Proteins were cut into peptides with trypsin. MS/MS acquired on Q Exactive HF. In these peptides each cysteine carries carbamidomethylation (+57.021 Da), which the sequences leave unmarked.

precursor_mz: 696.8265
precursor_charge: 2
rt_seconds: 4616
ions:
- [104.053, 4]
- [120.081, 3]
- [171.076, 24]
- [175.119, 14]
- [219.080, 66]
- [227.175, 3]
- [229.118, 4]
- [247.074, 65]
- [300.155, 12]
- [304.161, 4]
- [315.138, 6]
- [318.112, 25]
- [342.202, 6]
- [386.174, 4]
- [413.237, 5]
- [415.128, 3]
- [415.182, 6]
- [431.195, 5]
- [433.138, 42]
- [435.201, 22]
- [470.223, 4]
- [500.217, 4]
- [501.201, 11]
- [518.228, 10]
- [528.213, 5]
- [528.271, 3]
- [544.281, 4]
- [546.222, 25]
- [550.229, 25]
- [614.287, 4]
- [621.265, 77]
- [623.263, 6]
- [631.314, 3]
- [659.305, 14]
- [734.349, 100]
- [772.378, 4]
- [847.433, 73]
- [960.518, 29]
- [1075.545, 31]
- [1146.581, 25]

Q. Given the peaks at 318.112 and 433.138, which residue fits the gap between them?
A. The peaks are 115.026 apart, matching aspartate (D) with residue mass 115.027.

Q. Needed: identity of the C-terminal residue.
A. Arginine, written R.

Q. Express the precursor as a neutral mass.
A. 1391.638 Da [(m/z − 1.00728) × 2].

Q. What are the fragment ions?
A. y1 +R 175.12, y2 +E 304.16, y3 +M 435.20, y4 +D 550.23, y5 +A 621.27, y6 +L 734.35, y7 +L 847.43, y8 +L 960.52, y9 +D 1075.55, y10 +A 1146.58, b2 +DM 247.07, b3 +A 318.11, b4 +D 433.14, b5 +L 546.22, b6 +L 659.31, b4-18 415.13, b5-18 528.21, a2 219.08, a5 518.23, a6 631.31, internal LL 227.18, internal DL 229.12, internal ADL 300.16, internal DLL 342.20, internal ADLL 413.24, internal MADL 431.20, Imm-M 104.05

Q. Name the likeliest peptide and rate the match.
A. DMADLLLADMER (confidence 99%)

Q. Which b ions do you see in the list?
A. b2, b3, b4, b5 and b6.

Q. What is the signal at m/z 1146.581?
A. The peak at m/z 1146.581 belongs to y10, i.e. the last 10 residues (ADLLLADMER), charge 1+.

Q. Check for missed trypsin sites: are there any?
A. It has none.